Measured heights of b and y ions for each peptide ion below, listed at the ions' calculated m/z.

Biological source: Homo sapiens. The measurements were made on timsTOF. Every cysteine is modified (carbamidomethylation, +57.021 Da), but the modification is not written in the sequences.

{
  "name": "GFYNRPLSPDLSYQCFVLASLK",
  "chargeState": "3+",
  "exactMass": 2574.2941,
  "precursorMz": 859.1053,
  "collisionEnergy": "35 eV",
  "peaks": [[347.229,100,"y3"],[368.160,25,"b3"],[418.266,29,"y4"],[468.240,50,"b8 2+"],[469.262,46,"y8 2+"],[482.203,16,"b4"],[531.350,51,"y5"],[533.292,36,"y9 2+"],[574.280,33,"b10 2+"],[614.823,84,"y10 2+"],[630.419,29,"y6"],[630.822,56,"b11 2+"],[638.305,52,"b5"],[658.339,61,"y11 2+"],[674.338,36,"b12 2+"],[714.881,32,"y12 2+"],[755.870,33,"b13 2+"],[772.395,49,"y13 2+"],[777.487,80,"y7"],[819.899,33,"b14 2+"],[820.921,30,"y14 2+"],[848.441,31,"b7"],[864.437,18,"y15 2+"],[899.914,61,"b15 2+"],[935.473,20,"b8"],[937.518,31,"y8"],[969.506,35,"y17 2+"],[973.449,62,"b16 2+"],[1022.983,26,"b17 2+"],[1047.556,27,"y18 2+"],[1065.576,87,"y9"],[1079.525,26,"b18 2+"],[1104.578,45,"y19 2+"],[1115.043,68,"b19 2+"],[1147.553,36,"b10"],[1158.560,47,"b20 2+"],[1186.109,44,"y20 2+"],[1215.102,26,"b21 2+"],[1228.639,29,"y10"],[1260.637,31,"b11"],[1315.672,14,"y11"],[1347.669,16,"b12"],[1428.755,11,"y12"],[1510.733,15,"b13"],[1638.791,16,"b14"]]
}

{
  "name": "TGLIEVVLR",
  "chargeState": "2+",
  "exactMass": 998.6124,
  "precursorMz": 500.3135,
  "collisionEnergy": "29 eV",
  "peaks": [[288.203,47,"y2"],[387.271,37,"y3"],[615.382,100,"y5"],[728.466,55,"y6"],[898.572,21,"y8"]]
}

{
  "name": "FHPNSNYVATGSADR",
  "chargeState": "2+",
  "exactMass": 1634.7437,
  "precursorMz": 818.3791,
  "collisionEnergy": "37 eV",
  "peaks": [[285.135,100,"b2"],[496.230,55,"b4"],[505.237,66,"y5"],[677.321,54,"y7"],[776.390,39,"y8"],[939.453,27,"y9"],[959.437,84,"b8"],[1053.496,31,"y10"],[1131.522,45,"b10"],[1140.528,34,"y11"],[1254.571,57,"y12"],[1351.624,65,"y13"]]
}

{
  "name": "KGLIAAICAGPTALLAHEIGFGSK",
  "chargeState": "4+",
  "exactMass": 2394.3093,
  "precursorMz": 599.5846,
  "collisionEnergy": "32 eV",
  "peaks": [[412.292,98,"b4"],[414.244,61,"b8 2+"],[437.725,85,"y8 2+"],[449.763,66,"b9 2+"],[483.329,41,"b5"],[495.256,36,"y5"],[554.366,99,"b6"],[608.340,60,"y6"],[621.846,71,"y12 2+"],[667.450,56,"b7"],[672.370,66,"y13 2+"],[720.896,100,"y14 2+"],[737.383,33,"y7"],[749.407,55,"y15 2+"],[784.925,34,"y16 2+"],[827.481,34,"b8"],[864.941,60,"y17 2+"],[874.442,85,"y8"],[898.518,34,"b9"],[945.479,26,"y9"],[955.539,15,"b10"],[1058.563,80,"y10"],[1171.647,21,"y11"]]
}

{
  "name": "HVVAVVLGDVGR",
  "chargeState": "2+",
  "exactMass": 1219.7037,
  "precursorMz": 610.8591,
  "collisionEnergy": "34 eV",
  "peaks": [[237.135,100,"b2"],[331.209,27,"y3"],[336.203,44,"b3"],[407.240,71,"b4"],[446.236,41,"y4"],[503.257,90,"y5"],[506.309,33,"b5"],[605.377,32,"b6"],[616.341,58,"y6"],[715.410,42,"y7"],[814.478,72,"y8"],[885.515,27,"y9"],[890.509,31,"b9"],[984.584,69,"y10"],[1083.652,58,"y11"]]
}

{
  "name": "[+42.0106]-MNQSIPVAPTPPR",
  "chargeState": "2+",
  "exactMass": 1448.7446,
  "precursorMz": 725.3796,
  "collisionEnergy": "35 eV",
  "peaks": [[288.101,12,"b2"],[369.224,16,"y3"],[416.160,32,"b3"],[503.192,14,"b4"],[567.325,36,"y5"],[638.362,18,"y6"],[713.329,11,"b6"],[737.430,13,"y7"],[834.483,100,"y8"],[947.567,48,"y9"],[1034.599,18,"y10"],[1081.535,8,"b10"],[1162.658,10,"y11"]]
}

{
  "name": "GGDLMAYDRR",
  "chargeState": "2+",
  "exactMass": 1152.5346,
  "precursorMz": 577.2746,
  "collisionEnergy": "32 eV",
  "peaks": [[230.077,39,"b3"],[331.220,100,"y2"],[343.161,30,"b4"],[446.247,13,"y3"],[474.202,14,"b5"],[545.239,22,"b6"],[609.310,28,"y4"],[680.347,18,"y5"],[708.302,9,"b7"],[811.388,7,"y6"],[823.329,20,"b8"],[924.472,4,"y7"],[979.430,13,"b9"],[1039.499,24,"y8"]]
}

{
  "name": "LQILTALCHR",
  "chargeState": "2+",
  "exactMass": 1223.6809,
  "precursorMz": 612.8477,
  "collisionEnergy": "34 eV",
  "peaks": [[242.150,11,"b2"],[312.178,9,"y2"],[355.234,9,"b3"],[468.318,12,"b4"],[472.209,18,"y3"],[585.293,5,"y4"],[640.403,8,"b6"],[656.330,22,"y5"],[757.377,100,"y6"],[870.461,32,"y7"],[983.545,16,"y8"],[1111.604,9,"y9"]]
}

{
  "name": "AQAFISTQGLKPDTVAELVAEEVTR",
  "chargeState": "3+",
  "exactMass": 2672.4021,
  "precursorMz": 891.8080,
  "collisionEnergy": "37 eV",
  "peaks": [[271.140,53,"b3"],[402.217,36,"y7 2+"],[418.208,40,"b4"],[504.278,49,"y4"],[531.293,24,"b5"],[558.798,26,"y10 2+"],[633.320,69,"y5"],[704.357,60,"y6"],[719.372,20,"b7"],[729.883,53,"b14 2+"],[803.426,38,"y7"],[847.431,52,"b8"],[879.457,79,"b17 2+"],[913.997,23,"y17 2+"],[935.999,24,"b18 2+"],[978.026,28,"y18 2+"],[1017.536,29,"b10"],[1028.550,35,"y19 2+"],[1045.552,35,"y9"],[1072.066,100,"y20 2+"],[1085.573,60,"b21 2+"],[1116.589,19,"y10"],[1128.608,17,"y21 2+"],[1145.631,54,"b11"],[1150.094,40,"b22 2+"],[1202.142,22,"y22 2+"],[1237.661,22,"y23 2+"]]
}

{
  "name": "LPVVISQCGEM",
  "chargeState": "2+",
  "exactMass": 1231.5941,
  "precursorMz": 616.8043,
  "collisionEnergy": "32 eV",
  "peaks": [[211.144,7,"b2"],[279.101,16,"y2"],[310.213,33,"b3"],[336.122,8,"y3"],[409.281,100,"b4"],[496.153,17,"y4"],[522.365,52,"b5"],[609.397,27,"b6"],[624.212,6,"y5"],[711.244,24,"y6"],[737.456,37,"b7"],[824.328,6,"y7"],[897.486,11,"b8"],[923.396,6,"y8"],[954.508,12,"b9"],[1022.465,4,"y9"],[1083.550,47,"b10"],[1119.517,4,"y10"]]
}

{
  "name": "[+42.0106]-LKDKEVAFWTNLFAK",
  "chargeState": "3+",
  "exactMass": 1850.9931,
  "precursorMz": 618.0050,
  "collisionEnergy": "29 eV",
  "peaks": [[218.150,39,"y2"],[347.200,53,"y6 2+"],[365.218,58,"y3"],[399.224,33,"b3"],[413.737,49,"b7 2+"],[440.240,30,"y7 2+"],[478.302,71,"y4"],[487.271,62,"b8 2+"],[527.319,21,"b4"],[580.311,58,"b9 2+"],[592.345,100,"y5"],[630.835,61,"b10 2+"],[656.361,56,"b5"],[663.348,20,"y11 2+"],[693.393,92,"y6"],[784.909,33,"y13 2+"],[817.932,32,"b13 2+"],[826.467,24,"b7"],[879.472,43,"y7"],[973.535,25,"b8"],[1026.541,21,"y8"],[1097.578,25,"y9"],[1159.615,14,"b9"]]
}